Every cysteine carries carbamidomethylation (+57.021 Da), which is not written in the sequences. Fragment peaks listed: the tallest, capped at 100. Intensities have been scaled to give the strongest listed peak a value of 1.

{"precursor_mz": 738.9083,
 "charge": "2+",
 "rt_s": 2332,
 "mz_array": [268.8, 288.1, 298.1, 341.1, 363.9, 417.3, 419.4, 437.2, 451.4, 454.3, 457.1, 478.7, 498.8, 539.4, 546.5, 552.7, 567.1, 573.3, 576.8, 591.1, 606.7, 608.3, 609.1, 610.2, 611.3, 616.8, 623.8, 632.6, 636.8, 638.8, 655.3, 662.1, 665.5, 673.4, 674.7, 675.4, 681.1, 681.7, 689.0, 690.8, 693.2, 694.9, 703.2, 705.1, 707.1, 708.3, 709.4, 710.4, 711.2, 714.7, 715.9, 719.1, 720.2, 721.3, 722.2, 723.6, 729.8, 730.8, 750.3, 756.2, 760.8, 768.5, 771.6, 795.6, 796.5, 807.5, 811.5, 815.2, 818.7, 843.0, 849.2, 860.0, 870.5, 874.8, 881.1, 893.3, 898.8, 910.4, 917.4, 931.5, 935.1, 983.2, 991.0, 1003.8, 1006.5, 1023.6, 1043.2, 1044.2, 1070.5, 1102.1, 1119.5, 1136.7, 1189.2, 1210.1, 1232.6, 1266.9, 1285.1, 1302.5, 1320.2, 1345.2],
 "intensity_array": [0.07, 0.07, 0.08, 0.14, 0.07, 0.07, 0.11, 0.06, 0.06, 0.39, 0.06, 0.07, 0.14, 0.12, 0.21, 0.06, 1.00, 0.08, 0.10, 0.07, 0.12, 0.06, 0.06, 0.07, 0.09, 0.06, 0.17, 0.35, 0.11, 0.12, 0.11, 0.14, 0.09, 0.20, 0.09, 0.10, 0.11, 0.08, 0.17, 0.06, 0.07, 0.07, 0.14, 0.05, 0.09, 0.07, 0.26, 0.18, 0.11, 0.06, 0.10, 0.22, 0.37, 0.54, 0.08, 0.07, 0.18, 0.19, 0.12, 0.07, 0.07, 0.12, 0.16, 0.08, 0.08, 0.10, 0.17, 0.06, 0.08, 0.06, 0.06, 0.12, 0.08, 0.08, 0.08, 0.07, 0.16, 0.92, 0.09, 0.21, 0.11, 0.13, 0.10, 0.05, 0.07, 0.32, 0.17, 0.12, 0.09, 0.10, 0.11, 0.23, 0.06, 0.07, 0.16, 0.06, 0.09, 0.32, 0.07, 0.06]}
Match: VLQLINSYEELR - 99%
Mass error: +2.5 ppm; Explained intensity: 39%; Bonds covered: 9 of 11; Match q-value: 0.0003; Organism: Akkermansia muciniphila; Precursor neutral mass: 1475.802 Da; Order taken from the database: V1-L2, N6-S7
Matched peaks: y2 (288.1); y3 (417.3); y4 (546.5); y5 (709.4); y7 (910.4); y8 (1023.6); y9 (1136.7); y10^2 (632.6); b3 (341.1); b4 (454.3); b5 (567.1); b7 (768.5); b8 (931.5); b11 (1302.5); y7-NH3 (893.3); y8-NH3 (1006.5); y9-NH3 (1119.5); b4-NH3 (437.2); b7-H2O (750.3); a5 (539.4); parent-H2O^2 (729.8)

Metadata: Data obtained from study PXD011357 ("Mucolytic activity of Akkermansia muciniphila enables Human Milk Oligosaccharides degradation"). Biological source: Akkermansia muciniphila ATCC BAA-835. Cell pellets lysed in SDS/DTT buffer by sonication; 40 µg protein run on a Bis-Tris gel, each lane cut into 3 slices, in-gel trypsin digestion; nLC-MS/MS on LTQ-Orbitrap XL, MaxQuant label-free quantification. Recorded for this sample: strain: Muc T (ATCC BAA-835); material: cells; genotype: wild type; medium: basal medium with 0.5% purified mucin; time: 15 h. Digest: trypsin. Which fragmentation method? CID. Fragment m/z values are accurate only to about 0.5.